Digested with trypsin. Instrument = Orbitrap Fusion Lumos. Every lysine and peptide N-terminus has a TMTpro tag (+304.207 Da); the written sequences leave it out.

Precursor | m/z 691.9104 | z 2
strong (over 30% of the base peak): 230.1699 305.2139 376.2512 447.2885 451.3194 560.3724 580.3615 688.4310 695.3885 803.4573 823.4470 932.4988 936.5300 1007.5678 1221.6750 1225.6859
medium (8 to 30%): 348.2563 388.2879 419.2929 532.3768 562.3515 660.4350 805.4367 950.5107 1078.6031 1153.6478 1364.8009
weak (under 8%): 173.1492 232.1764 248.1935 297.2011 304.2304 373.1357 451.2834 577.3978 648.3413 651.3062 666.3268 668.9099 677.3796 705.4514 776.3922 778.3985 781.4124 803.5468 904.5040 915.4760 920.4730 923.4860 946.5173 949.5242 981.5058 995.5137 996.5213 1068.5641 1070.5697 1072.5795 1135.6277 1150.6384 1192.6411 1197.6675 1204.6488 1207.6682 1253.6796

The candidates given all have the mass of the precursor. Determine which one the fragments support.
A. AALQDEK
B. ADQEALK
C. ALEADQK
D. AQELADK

Option: A; peptide: AALQDEK.

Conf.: 99%
Fragment annotation:
y1: 451.32
y2: 580.36
y3: 695.39
y4: 823.45
y5: 936.53
y6: 1007.57
b1: 376.25
b2: 447.29
b3: 560.37
b4: 688.43
b5: 803.46
b6: 932.50
y2-H2O: 562.35
y3-H2O: 677.38
y4-H2O: 805.44
b6-NH3: 915.48
a1: 348.26
a2: 419.29
a3: 532.38
a4: 660.44
a6: 904.50
internal-QDE: 373.14
tag ion: 305.21